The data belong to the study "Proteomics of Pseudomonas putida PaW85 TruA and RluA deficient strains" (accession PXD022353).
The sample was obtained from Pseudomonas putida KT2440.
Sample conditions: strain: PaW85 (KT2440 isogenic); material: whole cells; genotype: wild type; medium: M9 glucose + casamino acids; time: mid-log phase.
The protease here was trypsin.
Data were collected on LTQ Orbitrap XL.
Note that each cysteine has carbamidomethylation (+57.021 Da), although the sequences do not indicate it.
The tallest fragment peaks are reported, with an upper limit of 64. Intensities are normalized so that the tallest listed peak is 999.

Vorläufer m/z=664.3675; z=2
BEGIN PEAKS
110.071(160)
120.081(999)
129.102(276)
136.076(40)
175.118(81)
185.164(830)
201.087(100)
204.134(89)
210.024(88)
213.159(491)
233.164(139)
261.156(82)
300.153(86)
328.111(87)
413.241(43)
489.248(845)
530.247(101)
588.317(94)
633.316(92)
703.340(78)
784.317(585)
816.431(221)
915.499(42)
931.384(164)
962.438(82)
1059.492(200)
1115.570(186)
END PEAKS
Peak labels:
| m/z | ion |
|---|---|
| 261.156 | y2 |
| 489.248 | y4 |
| 588.317 | y5 |
| 703.340 | y6 |
| 816.431 | y7 |
| 915.499 | y8 |
| 1115.570 | y10 |
| 213.159 | b2 |
| 413.241 | b4 |
| 129.102 | y1-18 |
| 185.164 | a2 |
| 201.087 | int. AE |
| 300.153 | int. VAE |
Peptide candidates:
- LVAEVLDVPMNK	high, 99%
PTMs: none; Elemental formula: C59H102N14O18S; Calculated monoisotopic mass: 1326.7217 Da; Bonds covered: 7 of 11; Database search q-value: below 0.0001; Protein: Xanthine dehydrogenase subunit XdhB (xdhB, Q88F20); Residues: 227-238; Order not fixed by the main ion series: L1-V2, A3-E4, P9-M10, N11-K12
Probable second peptide in the scan: DRAGGPDDFPDDVEELSR, charge 3, m/z 663.96; its peaks: y1 175.118, y5 633.316, b8 784.317, b9 931.384, y8 962.438, y9 1059.492